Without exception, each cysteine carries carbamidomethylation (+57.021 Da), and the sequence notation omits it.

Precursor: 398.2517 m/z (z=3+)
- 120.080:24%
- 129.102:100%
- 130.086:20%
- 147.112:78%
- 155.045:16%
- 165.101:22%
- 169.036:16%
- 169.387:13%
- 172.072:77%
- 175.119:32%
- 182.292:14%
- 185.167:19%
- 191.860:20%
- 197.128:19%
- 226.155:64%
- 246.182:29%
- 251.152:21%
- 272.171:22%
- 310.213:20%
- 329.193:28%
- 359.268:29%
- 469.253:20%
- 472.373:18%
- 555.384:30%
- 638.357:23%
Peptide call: GNLPKQPVIVK [99%]
Modifications: none; Elemental formula: C55H97N15O14; Monoisotopic mass: 1191.7339 Da; Precursor mass error: -0.6 ppm; Bond coverage: 5 of 10; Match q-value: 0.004; Source protein: Large ribosomal subunit protein uL15 (LOC113508582, A0A7E5X521); Taxon: Trichoplusia ni; Residues whose order the peaks leave open: G1-N2, L3-Q6, P7-V8
Fragment matches: {"147.112": "y1", "246.182": "y2", "359.268": "y3", "555.384": "y5", "172.072": "b2", "638.357": "b6", "129.102": "y1-H2O", "130.086": "y1-NH3", "155.045": "b2-NH3", "310.213": "internal PVI"}

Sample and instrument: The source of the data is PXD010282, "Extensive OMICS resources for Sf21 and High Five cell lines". The study's record names Spodoptera frugiperda and Trichoplusia ni. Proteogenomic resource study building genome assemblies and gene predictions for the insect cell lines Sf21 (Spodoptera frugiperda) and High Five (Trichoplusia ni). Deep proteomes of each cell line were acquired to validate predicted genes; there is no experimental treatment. Sample conditions: strain: High Five; material: cells; extract: tryptic peptides, high pH reversed-phase prefractionated; method: MaxQuant Andromeda peak list, HCD FTMS. Proteins were proteolysed with trypsin. The software merged each recognised isotope cluster into one peak at charge 1.